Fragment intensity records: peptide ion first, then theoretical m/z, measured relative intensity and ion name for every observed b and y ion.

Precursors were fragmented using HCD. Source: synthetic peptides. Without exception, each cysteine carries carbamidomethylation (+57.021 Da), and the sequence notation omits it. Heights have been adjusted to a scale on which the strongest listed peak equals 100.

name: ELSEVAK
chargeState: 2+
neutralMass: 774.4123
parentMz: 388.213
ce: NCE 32
moz: [147.113, 218.150, 243.134, 267.150, 317.218, 330.166, 446.261, 533.293, 646.377]
I: [49, 86, 3, 2, 56, 1, 20, 100, 5]
ann: ["y1", "y2", "b2", "y5(2+)", "y3", "b3", "y4", "y5", "y6"]

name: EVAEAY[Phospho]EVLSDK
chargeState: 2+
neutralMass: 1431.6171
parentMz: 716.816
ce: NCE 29
moz: [147.113, 229.118, 262.140, 300.155, 349.172, 429.198, 462.256, 502.720, 561.324, 567.242, 602.760, 690.367, 743.265, 933.396, 1004.434, 1133.476, 1204.513]
I: [10, 37, 11, 12, 57, 2, 35, 21, 11, 7, 35, 19, 8, 59, 100, 19, 91]
ann: ["y1", "b2", "y2", "b3", "y3", "b4", "y4", "y8(2+)", "y5", "y9(2+)", "y10(2+)", "y6", "b6", "y7", "y8", "y9", "y10"]

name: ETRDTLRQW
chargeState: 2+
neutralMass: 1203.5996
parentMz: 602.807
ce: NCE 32
moz: [205.097, 333.156, 387.199, 436.733, 487.762, 489.257, 500.762, 502.226, 538.286, 602.341, 703.389, 716.357, 818.416]
I: [8, 3, 5, 26, 8, 8, 26, 13, 100, 13, 21, 8, 15]
ann: ["y1", "y2", "b3", "b7(2+)", "y7(2+)", "y3", "b8(2+)", "b4", "y8(2+)", "y4", "y5", "b6", "y6"]

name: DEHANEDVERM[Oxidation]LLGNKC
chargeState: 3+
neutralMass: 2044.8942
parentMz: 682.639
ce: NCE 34
moz: [179.048, 245.077, 307.143, 382.136, 406.146, 421.186, 453.173, 478.208, 504.260, 567.216, 568.781, 591.292, 598.252, 618.315, 671.770, 675.829, 704.376, 728.312, 740.350, 784.854, 797.372, 811.285, 832.890, 870.386, 901.420, 910.354, 934.434]
I: [100, 7, 31, 81, 2, 5, 24, 13, 2, 12, 1, 6, 10, 5, 16, 2, 1, 11, 2, 4, 6, 8, 9, 3, 2, 2, 1]
ann: ["y1", "b2", "y2", "b3", "b7(2+)", "y3", "b4", "y4", "y8(2+)", "b5", "y9(2+)", "y5", "b10(2+)", "y10(2+)", "b11(2+)", "y11(2+)", "y6", "b12(2+)", "y12(2+)", "b13(2+)", "y13(2+)", "b7", "y14(2+)", "b15(2+)", "y15(2+)", "b8", "b16(2+)"]

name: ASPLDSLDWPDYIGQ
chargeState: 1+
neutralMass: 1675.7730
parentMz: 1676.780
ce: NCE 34
moz: [147.076, 204.098, 256.129, 480.245, 484.240, 571.272, 684.356, 692.325, 799.383, 878.404, 985.463]
I: [9, 21, 9, 9, 20, 19, 12, 100, 52, 41, 30]
ann: ["y1", "y2", "b3", "y4", "b5", "b6", "b7", "y6", "b8", "y7", "b9"]